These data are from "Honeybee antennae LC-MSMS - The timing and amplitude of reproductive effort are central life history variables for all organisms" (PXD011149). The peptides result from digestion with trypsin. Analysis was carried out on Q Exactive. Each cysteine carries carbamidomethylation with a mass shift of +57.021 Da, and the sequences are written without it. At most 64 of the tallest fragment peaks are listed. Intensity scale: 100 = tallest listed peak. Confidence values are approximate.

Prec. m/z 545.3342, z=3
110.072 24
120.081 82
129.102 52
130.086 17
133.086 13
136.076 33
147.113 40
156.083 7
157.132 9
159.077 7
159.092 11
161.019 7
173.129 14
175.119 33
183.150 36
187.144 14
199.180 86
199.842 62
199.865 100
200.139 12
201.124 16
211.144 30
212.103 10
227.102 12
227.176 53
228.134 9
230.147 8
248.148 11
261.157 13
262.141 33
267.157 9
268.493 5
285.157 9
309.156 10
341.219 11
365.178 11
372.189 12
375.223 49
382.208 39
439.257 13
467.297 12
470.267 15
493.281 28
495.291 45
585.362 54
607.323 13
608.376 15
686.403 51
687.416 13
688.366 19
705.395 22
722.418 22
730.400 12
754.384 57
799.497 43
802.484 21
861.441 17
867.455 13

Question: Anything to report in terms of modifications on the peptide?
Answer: No, none.

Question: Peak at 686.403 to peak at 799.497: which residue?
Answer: Observed difference: 113.094. Matching residue: leucine or isoleucine (L/I). Residue mass: 113.084.

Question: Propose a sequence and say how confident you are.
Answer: {"ILNPGLNILTPIIDK": "99%"}

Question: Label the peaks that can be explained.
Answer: 147.113 -> y1, 262.141 -> y2, 375.223 -> y3, 585.362 -> y5, 686.403 -> y6, 799.497 -> y7, 227.176 -> b2, 341.219 -> b3, 495.291 -> b5, 608.376 -> b6, 722.418 -> b7, 129.102 -> y1-H2O, 130.086 -> y1-NH3, 705.395 -> b7-NH3, 199.180 -> a2, 467.297 -> a5, 285.157 -> GLN internal, 382.208 -> LNPG internal, 439.257 -> PIID internal

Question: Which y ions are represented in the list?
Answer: y1, y2, y3, y5, y6 and y7.

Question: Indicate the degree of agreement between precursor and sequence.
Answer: Using the theoretical m/z of 545.3344, one obtains an error of -0.4 ppm.